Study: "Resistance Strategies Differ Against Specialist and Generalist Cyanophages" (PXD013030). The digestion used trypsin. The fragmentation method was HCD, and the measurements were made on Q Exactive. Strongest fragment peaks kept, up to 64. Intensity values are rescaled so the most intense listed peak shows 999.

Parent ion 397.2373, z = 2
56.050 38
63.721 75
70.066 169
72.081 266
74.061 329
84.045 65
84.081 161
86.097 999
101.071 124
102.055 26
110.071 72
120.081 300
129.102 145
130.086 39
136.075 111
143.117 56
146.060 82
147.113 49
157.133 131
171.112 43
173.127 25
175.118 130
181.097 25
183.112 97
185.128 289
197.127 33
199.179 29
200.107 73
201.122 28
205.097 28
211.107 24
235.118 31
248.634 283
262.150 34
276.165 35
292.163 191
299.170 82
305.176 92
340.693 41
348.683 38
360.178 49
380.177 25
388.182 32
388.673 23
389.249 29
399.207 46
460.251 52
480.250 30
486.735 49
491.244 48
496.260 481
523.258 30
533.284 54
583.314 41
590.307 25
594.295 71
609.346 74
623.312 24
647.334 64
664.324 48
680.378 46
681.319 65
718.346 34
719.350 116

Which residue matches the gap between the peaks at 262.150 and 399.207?
For a gap of 137.057, the match is histidine (H), with residue mass 137.059.

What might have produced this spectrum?
LALPHSR
Confidence: 0.99
Competing matches: -

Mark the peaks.
70.07: imm P; 86.10: imm L/I; 110.07: imm H; 157.13: a2; 175.12: y1; 185.13: b2; 235.12: int PH; 248.63: y4(2+); 262.15: y2; 305.18: y5(2+); 340.69: y6(2+); 399.21: y3; 496.26: y4; 609.35: y5; 680.38: y6

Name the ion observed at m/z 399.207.
m/z 399.207 is due to y3, that is, the last 3 residues (HSR), charge 1+.

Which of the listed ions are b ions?
b2.

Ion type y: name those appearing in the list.
y1, y2, y3, y4, y5 and y6.

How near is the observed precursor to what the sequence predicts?
Calc. m/z 397.2376, error -0.7 ppm.